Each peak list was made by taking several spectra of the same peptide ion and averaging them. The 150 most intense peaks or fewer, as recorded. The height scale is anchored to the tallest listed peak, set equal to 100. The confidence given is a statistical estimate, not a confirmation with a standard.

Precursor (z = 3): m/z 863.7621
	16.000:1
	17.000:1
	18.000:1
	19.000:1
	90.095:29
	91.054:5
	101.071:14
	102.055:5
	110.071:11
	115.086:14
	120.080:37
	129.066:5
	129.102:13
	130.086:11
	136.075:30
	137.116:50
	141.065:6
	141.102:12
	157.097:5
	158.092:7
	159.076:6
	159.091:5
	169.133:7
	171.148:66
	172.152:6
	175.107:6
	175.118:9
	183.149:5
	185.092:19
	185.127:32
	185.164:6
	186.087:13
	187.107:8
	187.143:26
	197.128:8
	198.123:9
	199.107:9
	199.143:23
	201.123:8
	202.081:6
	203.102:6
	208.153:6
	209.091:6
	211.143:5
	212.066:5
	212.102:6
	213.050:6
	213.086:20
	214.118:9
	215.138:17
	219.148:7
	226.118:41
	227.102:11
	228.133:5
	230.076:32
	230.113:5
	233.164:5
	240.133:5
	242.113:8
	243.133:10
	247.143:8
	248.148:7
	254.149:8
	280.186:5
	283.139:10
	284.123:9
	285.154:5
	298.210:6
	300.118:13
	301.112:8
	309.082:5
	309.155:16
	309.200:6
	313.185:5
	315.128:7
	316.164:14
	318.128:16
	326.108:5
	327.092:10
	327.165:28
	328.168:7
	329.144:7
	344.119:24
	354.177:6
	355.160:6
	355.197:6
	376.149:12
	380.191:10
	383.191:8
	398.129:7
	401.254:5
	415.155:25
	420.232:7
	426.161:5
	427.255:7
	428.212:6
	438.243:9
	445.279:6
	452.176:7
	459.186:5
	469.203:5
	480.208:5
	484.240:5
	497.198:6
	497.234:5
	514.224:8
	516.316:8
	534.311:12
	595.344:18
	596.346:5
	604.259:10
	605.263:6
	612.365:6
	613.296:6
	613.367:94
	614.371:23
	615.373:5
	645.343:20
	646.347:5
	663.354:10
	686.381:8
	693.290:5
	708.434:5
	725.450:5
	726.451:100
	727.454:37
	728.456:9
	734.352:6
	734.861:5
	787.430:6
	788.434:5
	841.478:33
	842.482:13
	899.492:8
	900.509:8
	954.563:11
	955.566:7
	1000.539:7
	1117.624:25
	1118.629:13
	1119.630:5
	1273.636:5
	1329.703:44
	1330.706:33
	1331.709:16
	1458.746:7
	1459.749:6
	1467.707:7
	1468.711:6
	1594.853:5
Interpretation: VVNDNAPQ(+0.98)TAK(+0.98)EPDYLDIPAFLR(+0.98)
Confidence in the match: about even, 50%
Other contenders: VVNDN(+0.98)APQTAK(+0.98)EPDYLDIPAFLR(+0.98) (less likely, 5%); something unlisted (about even, 45%)
Fragment ions under the best match:
imm(E): 102.055
imm(F): 120.080
imm(Y): 136.075
y1-18: 158.092
y1-17: 159.076
a2: 171.148
a2 M+1: 172.152
b2: 199.143
y4(2+): 254.149
b3: 313.185
b4: 428.212
b6: 613.296

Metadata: organism=Escherichia coli. These are HCD spectra.